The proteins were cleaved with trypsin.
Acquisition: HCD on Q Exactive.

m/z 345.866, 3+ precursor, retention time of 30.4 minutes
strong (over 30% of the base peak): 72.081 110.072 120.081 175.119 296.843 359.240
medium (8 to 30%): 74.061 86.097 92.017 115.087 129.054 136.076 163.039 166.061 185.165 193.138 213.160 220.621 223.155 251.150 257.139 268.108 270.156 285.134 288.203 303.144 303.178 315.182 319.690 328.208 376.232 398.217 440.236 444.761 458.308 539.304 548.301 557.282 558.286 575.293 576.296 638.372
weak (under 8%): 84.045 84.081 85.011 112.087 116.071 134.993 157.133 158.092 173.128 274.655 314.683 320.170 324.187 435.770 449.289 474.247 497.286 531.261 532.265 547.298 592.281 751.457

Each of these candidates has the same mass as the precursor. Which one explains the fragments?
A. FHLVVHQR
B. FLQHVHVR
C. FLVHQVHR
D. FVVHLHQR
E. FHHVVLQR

Select A (FHLVVHQR).

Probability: 99%
Ions assigned: 72.08 Imm-V, 84.05 Imm-Q-17, 86.10 Imm-L/I, 110.07 Imm-H, 112.09 Imm-R-17, 120.08 Imm-F, 158.09 y1-17, 175.12 y1, 185.17 int(LV-28), 213.16 int(LV), 220.62 y3(2+), 223.16 int(HL-28), 251.15 int(HL), 257.14 a2, 270.16 y4(2+), 285.13 b2, 296.84 y7(3+), 303.18 y2, 319.69 y5(2+), 376.23 y6(2+), 398.22 b3, 440.24 y3, 444.76 y7(2+), 449.29 int(HLVV), 497.29 b4, 539.30 y4, 638.37 y5, 751.46 y6
Another precursor seems to contribute: YRPGTVALR, 3+, precursor 344.87. Ions: 288.20 y2, 320.17 b2, 359.24 y3, 458.31 y4, 474.25 b4, 575.29 b5